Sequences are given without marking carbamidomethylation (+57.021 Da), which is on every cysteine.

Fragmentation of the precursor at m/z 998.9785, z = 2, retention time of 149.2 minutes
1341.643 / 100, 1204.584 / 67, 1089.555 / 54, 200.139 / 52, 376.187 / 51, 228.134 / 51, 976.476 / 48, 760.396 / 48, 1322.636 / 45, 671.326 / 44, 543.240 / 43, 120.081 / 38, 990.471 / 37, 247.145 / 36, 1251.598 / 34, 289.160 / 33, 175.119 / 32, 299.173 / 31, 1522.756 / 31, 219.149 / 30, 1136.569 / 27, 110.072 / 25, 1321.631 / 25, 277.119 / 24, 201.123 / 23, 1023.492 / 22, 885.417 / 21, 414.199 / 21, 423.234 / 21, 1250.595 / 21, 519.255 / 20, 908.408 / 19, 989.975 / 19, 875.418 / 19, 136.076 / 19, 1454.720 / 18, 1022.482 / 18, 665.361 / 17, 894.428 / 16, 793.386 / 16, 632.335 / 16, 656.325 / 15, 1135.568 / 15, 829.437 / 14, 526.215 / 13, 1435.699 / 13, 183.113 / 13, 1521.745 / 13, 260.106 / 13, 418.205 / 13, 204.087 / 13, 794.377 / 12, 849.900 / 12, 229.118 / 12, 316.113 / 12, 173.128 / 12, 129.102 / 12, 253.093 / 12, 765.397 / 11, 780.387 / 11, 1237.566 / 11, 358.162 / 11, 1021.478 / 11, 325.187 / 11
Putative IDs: {"NLADEIHDLTDQLTEGGR": "confident"}
Modifications: none; Calculated monoisotopic mass: 1995.9498 Da; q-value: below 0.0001; Measured neutral mass: 1995.942 Da; Order not shown by the fragments: N1-L2
Explained peaks: 175.119 (y1), 289.160 (y3), 418.205 (y4), 519.255 (y5), 632.335 (y6), 760.396 (y7), 875.418 (y8), 976.476 (y9), 1089.555 (y10), 1204.584 (y11), 1341.643 (y12), 671.326 (y12++), 1454.720 (y13), 849.900 (y15++), 885.417 (y16++), 228.134 (b2), 299.173 (b3), 414.199 (b4), 543.240 (b5), 656.325 (b6), 793.386 (b7), 908.408 (b8), 1237.566 (b11), 526.215 (b5-NH3), 200.139 (a2), 989.975 (prec-H2O++), 990.471 (prec-NH3++), 201.123 (int(DL-CO)), 229.118 (int(DL)), 253.093 (int(HD)), 316.113 (int(ADE)), 358.162 (int(DEI)), 110.072 (Imm-H)
Another precursor seems to contribute: VFEVSLADLQNDEITFR/2 at m/z 998.51, with 247.145 (b2), 376.187 (b3), 423.234 (y3), 665.361 (y5), 780.387 (y6), 894.428 (y7), 1135.568 (y9), 1250.595 (y10), 1321.631 (y11)

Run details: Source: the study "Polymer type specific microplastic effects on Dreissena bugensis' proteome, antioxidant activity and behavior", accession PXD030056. Biological source: Dreissena rostriformis bugensis. Conditions of this sample: material: digestive gland. The proteins were cleaved with trypsin. Instrument | Q Exactive HF-X.